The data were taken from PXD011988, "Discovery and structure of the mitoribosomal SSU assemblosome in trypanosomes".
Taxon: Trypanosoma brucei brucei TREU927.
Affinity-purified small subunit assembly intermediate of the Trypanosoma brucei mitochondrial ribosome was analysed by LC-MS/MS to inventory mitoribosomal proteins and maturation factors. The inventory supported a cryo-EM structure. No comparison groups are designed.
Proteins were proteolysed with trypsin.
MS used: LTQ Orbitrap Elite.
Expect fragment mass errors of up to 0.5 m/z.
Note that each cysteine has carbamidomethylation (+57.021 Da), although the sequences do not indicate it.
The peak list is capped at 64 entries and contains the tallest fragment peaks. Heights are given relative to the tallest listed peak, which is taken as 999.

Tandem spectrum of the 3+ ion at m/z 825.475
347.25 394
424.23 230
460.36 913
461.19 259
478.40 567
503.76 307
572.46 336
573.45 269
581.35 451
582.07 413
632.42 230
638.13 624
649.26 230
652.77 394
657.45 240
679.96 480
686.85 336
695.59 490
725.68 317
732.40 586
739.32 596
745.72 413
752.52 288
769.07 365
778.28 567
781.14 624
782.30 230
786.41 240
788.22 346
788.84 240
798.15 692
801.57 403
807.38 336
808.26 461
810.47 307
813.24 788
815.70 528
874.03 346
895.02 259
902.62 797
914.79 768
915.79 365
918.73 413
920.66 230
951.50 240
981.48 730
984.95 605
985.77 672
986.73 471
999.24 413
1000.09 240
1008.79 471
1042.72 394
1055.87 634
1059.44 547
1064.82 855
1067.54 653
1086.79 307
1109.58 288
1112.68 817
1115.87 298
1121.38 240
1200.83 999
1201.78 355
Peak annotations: 347.25 (y3 +LSK), 460.36 (y4 +L), 573.45 (y5 +L), 801.57 (y7 +EV), 914.79 (y8 +L), 985.77 (y9 +A), 1086.79 (y10 +T), 1200.83 (y11 +N), 657.45 (y12 2+ +L), 778.28 (y14 2+ +QL), 999.24 (y18 2+), 788.22 (y21 3+ +QHV), 478.40 (b4), 920.66 (b8), 638.13 (b11 2+ +QLL), 745.72 (b13 2+ +NT), 781.14 (b14 2+ +A), 951.50 (b17 2+ +LEV), 1064.82 (b19 2+ +LL), 1121.38 (b20 2+ +L), 461.19 (y4 13C), 915.79 (y8 13C), 986.73 (y9 13C), 1201.78 (y11 13C)
Rank 1: LQHVPMDVQLLNTALEVLLLSK (confident)
PTMs: none | Theoretical neutral mass: 2473.3978 Da | Matched intensity: 40% | Bond coverage: 13 of 21 | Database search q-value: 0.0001 | From protein: Kinetoplast ribosomal PPR-repeat containing protein 3 (TB927.1.1160, Q4GZA2) | Protein positions: 388-409 | Measured neutral mass: 2473.403 Da